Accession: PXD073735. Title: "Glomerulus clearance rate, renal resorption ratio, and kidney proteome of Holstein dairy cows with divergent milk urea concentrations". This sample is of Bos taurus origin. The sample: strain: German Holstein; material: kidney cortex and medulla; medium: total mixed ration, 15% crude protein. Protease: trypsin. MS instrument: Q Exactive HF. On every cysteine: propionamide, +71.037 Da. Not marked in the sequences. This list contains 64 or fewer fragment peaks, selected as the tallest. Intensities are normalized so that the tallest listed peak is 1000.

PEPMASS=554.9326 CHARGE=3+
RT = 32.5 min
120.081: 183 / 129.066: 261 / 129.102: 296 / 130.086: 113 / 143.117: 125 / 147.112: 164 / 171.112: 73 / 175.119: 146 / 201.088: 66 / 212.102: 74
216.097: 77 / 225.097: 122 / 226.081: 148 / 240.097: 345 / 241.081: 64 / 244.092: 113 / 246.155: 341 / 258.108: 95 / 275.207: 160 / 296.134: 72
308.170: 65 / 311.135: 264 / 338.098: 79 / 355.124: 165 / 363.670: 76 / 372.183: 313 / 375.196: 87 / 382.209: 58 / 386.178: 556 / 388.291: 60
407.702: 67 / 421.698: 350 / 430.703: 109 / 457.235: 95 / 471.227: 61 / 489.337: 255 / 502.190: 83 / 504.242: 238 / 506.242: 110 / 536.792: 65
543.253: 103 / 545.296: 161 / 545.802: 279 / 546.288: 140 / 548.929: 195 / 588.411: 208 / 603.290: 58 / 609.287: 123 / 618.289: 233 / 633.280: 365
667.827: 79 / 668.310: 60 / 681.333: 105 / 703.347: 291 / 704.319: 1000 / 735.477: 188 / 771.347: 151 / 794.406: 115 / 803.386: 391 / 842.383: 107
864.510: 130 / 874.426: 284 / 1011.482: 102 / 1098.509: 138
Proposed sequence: EQAVHSHAVAEEEAR - 0.99
Mods: none
Chemical formula: C68H107N23O26
Calculated monoisotopic mass: 1661.7758 Da
Mass error: +0.1 ppm
Matched intensity: 60%
Cleavages seen: 13 of 14
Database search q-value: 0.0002
From protein: MICOS complex subunit MIC60 (IMMT, A7E3V3)
Taxon: Bos taurus
Measured neutral mass: 1661.776 Da
Specificity: one end was not made by the enzyme
Order not shown by the fragments: E1-Q2
Annotated peaks:
143.12,int. AV-CO
171.11,int. AV
175.12,y1
201.09,int. AE
225.10,int. HS
240.10,b2-H2O
241.08,b2-NH3
246.16,y2
258.11,b2
296.13,int. SHA
308.17,int. AVH
311.14,b3-H2O
375.20,y3
386.18,b7-H2O++
421.70,b8-H2O++
430.70,b8++
471.23,b9-H2O++
504.24,y4
506.24,y9++
548.93,p-H2O+++
609.29,y11-H2O++
618.29,y11++
633.28,y5
667.83,y12++
703.35,y13++
704.32,y6
771.35,b7-H2O
803.39,y7
842.38,b8-H2O
874.43,y8
1011.48,y9
1098.51,y10